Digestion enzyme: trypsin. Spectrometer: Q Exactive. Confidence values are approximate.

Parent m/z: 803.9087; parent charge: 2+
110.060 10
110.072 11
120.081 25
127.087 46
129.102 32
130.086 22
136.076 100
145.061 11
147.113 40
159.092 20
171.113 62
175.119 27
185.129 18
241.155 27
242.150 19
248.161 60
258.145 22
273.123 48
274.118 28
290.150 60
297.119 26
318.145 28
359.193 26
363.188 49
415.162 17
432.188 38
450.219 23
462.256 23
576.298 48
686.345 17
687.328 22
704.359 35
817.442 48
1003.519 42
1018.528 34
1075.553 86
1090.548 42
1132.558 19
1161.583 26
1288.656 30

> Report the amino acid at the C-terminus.
Lysine (K)

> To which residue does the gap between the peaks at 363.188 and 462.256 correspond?
Measured gap 99.068 versus residue mass 99.068: a match to valine (V).

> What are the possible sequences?
IGSSTASWIQNVDTK
Reliability: 0.99

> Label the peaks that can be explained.
b2 at 171.113 | y2 at 248.161 | y3 at 363.188 | y5 at 576.298 | y7 at 817.442 | y8 at 1003.519 | y9 at 1090.548 | y1 at 147.113 | y6 at 704.359 | y1-H2O at 129.102 | int. SW at 274.118 | y10 at 1161.583 | y4 at 462.256 | y6-NH3 at 687.328 | y1-NH3 at 130.086 | b3 at 258.145 | W immonium at 159.092 | int. IQ at 242.150 | y6-H2O at 686.345 | int. GS at 145.061